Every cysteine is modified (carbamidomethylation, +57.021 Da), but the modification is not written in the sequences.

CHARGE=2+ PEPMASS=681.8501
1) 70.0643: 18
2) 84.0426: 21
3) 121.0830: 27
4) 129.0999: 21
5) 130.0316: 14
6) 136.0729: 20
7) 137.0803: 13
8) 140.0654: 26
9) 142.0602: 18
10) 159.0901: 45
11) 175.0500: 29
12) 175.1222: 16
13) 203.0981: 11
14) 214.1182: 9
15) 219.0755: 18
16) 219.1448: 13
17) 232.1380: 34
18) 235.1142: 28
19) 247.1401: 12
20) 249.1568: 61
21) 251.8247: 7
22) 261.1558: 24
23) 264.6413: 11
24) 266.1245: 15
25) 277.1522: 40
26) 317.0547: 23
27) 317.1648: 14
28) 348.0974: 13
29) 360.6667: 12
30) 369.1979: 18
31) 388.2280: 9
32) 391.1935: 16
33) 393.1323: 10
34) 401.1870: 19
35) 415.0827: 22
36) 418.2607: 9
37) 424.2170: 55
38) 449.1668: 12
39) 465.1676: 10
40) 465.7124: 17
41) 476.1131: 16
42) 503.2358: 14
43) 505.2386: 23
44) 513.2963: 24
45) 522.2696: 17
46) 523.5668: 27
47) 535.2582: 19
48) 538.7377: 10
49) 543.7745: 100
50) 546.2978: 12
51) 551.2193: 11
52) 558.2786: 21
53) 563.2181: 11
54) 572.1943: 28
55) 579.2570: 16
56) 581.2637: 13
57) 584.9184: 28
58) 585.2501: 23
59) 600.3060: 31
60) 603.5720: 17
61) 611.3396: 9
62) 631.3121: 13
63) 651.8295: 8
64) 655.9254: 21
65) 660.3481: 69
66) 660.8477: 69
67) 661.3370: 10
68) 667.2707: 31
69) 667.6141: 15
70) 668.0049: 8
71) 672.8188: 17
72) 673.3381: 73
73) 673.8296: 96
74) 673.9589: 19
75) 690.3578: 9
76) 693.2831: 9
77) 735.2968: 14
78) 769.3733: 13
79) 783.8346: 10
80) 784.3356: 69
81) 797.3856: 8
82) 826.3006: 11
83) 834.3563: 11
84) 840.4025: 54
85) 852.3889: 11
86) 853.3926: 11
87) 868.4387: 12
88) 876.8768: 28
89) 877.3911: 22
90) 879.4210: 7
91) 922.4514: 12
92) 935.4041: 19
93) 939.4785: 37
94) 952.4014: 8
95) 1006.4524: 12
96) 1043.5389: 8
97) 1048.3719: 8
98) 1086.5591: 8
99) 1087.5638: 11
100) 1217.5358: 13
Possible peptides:
1. YLFVNDK(+43.01)AHGR: 0.90
Modified residues: carbamylation on K7
Calculated monoisotopic mass: 1361.6840 Da
Share of listed intensity explained: 28%
Cleavages seen: 8 of 10
Protein match: Nitrous-oxide reductase (nosZ, I3R9L6)
Protein positions: 183-193
Species: Haloferax mediterranei
Measured neutral mass: 1361.686 Da
Stretches of unproven order: N5-D6, K7-A8
Matched peaks:
543.7745  y9²⁺
673.3381  precursor-NH3²⁺
249.1568  a2
424.2170  b3
840.4025  y7
277.1522  b2
939.4785  y8
232.1380  y2
600.3060  y10²⁺
136.0729  Imm-Y
535.2582  y9-NH3²⁺
369.1979  y3
175.1222  y1
266.1245  internal AHG
922.4514  y8-NH3
611.3396  y5
1086.5591  y9

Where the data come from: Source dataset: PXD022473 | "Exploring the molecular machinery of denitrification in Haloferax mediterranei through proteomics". Sample organism: Haloferax mediterranei ATCC 33500. Conditions of this sample: strain: R-4 (ATCC 33500); material: membrane fraction (detergent micelles); genotype: wild type; treatment: anaerobic with 50 mM nitrate (denitrifying); time: 6 days anaerobic incubation; medium: 20% salt water with 0.5% yeast extract; extract: Triton X-100 solubilised membrane proteins; method: reversed-phase peptide LC, positive ESI QTOF, Auto MS/MS. Digestion was done with trypsin. The data were collected using CID fragmentation.